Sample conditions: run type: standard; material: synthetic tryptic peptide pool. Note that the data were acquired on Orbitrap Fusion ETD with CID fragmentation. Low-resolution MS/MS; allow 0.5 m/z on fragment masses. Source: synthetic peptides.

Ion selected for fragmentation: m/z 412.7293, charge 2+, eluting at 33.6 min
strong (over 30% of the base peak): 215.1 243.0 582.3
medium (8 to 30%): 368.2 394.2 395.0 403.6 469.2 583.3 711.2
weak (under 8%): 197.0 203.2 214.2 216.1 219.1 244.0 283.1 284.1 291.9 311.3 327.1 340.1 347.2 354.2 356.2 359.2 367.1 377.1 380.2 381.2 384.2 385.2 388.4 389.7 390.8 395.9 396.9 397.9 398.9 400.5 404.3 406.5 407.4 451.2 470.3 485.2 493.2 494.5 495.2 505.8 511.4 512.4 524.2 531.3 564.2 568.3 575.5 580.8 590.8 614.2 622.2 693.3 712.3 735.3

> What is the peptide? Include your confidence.
1. LELEHLA | high, 99%

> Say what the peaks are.
203.2 y2
215.1 a2
243.0 b2
340.1 y3
356.2 b3
368.2 b6^2+
403.6 precursor-H2O^2+
469.2 y4
470.3 y4 isotope
582.3 y5
583.3 y5 isotope
622.2 b5
693.3 y6-H2O
711.2 y6
712.3 y6 isotope

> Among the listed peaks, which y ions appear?
y2, y3, y4, y5 and y6.

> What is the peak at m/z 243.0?
At m/z 243.0: b2, corresponding to the first 2 residues (LE), charge 1+.